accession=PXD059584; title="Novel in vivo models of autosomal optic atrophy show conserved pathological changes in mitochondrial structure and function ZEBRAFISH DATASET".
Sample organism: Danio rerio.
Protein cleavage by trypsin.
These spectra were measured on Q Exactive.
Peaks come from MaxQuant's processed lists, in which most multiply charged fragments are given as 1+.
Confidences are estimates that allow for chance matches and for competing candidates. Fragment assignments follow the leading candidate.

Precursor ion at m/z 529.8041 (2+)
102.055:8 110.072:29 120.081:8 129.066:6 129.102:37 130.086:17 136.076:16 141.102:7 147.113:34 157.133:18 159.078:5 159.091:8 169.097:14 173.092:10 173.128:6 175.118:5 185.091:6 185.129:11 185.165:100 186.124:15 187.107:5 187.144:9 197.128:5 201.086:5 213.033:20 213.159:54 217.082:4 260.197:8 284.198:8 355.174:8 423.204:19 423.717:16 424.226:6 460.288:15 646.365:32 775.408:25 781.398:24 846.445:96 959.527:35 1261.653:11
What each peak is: 147.113 -> y1 | 460.288 -> y3 | 646.365 -> y4 | 775.408 -> y5 | 846.445 -> y6 | 959.527 -> y7 | 213.159 -> b2 | 284.198 -> b3 | 129.102 -> y1-H2O | 130.086 -> y1-NH3 | 185.165 -> a2 | 157.133 -> LA-CO internal | 173.092 -> AE-CO internal | 185.129 -> LA internal | 201.086 -> AE internal | 102.055 -> E immonium | 159.091 -> W immonium
Possible sequences:
  VLAEWK(+57.02)QK (prob. 70%)